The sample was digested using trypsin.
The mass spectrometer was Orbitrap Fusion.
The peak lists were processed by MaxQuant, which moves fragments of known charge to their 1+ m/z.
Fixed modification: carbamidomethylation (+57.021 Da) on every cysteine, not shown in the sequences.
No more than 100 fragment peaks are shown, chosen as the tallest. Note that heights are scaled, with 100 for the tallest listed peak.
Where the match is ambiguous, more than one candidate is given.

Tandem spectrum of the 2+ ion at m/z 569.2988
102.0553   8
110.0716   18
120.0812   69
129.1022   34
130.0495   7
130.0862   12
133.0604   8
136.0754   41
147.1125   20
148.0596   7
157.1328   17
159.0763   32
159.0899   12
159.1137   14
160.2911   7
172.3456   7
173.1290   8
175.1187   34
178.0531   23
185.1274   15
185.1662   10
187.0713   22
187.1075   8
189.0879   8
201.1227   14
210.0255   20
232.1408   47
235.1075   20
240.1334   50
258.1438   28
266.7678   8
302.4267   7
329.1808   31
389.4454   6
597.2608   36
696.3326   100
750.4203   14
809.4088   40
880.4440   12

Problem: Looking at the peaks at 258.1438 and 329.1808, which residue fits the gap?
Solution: Gap 71.0370: alanine (A), residue mass 71.0371.

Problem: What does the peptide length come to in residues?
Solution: It has 11 residues.

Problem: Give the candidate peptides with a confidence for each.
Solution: GSLAIVSYDGR
Probability correct: 0.99

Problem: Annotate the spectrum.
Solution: 175.1187 is y1, 232.1408 is y2, 597.2608 is y5, 696.3326 is y6, 809.4088 is y7, 880.4440 is y8, 258.1438 is b3, 329.1808 is b4, 240.1334 is b3-18, 157.1328 is internal LA-28, 159.1137 is internal VS-28, 173.1290 is internal SL-28, 185.1274 is internal LA, 187.1075 is internal VS, 201.1227 is internal SL, 136.0754 is imm. Y